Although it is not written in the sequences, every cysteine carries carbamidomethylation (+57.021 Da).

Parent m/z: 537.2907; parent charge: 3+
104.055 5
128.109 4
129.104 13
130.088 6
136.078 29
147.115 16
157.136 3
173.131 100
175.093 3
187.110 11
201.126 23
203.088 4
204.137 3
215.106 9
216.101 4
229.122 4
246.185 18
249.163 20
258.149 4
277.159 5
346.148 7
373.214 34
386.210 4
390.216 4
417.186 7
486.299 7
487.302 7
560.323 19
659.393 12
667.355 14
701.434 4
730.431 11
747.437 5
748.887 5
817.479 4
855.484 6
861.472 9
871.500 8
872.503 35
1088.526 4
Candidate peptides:
  LYSGEDKTIEIDVK 90%
Modifications: none | Formula: C71H116N16O26 | Monoisotopic mass: 1608.8247 Da | Precursor mass error: +15.9 ppm | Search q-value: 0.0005 | Observed mass: 1608.850 Da | Order not shown by the fragments: S3-K7, T8-D12
Fragment ions:
ion	m/z
y1	147.115
y2	246.185
y7	817.479
y12²⁺	667.355
y13²⁺	748.887
b2	277.159
y1-H2O	129.104
y1-NH3	130.088
a2	249.163
Imm-Y	136.078
Probable second peptide in the scan: DVMAVGISQR/2 at m/z 538.29, with b2 215.106, b3 346.148, y3 390.216, b4 417.186, y5 560.323, y6 659.393, y7 730.431, y8 861.472

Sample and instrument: Sample conditions: material: bacterial cells; medium: meat simulation medium; time: exponential growth phase. Proteolysis: trypsin. Instrument = Q Exactive HF-X; fragmentation = HCD.